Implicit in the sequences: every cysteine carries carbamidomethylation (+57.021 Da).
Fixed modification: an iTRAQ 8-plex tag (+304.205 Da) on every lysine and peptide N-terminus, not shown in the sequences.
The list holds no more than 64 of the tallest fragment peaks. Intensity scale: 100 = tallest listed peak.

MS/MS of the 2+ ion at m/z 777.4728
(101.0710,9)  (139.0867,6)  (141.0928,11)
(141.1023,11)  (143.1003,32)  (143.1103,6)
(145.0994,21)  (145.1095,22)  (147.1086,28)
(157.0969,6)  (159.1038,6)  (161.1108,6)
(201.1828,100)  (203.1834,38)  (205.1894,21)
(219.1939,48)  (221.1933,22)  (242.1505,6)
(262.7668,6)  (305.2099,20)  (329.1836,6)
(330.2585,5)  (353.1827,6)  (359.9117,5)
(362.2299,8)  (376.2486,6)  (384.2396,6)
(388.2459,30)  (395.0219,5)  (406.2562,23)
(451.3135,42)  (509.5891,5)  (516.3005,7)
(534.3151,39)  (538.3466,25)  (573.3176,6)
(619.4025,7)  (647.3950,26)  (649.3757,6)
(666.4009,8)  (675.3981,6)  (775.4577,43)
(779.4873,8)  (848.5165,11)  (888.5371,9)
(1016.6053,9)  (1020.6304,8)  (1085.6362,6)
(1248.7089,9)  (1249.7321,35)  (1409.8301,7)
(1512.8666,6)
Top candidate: TQLQLQSK
How sure: almost certain, 99%
Close rivals: n/a
Molecular formula: C54[13C]14H120N18[15N]2O20 | Calculated monoisotopic mass: 1552.9398 Da | Mass error: -5.6 ppm | Intensity explained: 34% | Backbone bonds with an ion: 7 of 7 | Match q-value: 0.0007
Ion assignments: immonium Q 101.0710, intact tag 305.2099, b1+ 406.2562, y1+ 451.3135, b2-H2O+ 516.3005, b2+ 534.3151, y2+ 538.3466, a3+ 619.4025, b3+ 647.3950, y3-NH3+ 649.3757, y3+ 666.4009, b4+ 775.4577, y4+ 779.4873, b5+ 888.5371, b6+ 1016.6053, y6+ 1020.6304

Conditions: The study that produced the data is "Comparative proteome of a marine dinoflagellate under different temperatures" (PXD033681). Derived from Prorocentrum donghaiense. Sample conditions: material: cells; medium: K medium in filtered seawater (30 psu); itraq mix: 19, 22, 25 and 28 °C, two biological replicates each. The protease here was trypsin. Spectra were acquired by HCD fragmentation; the instrument was Q Exactive.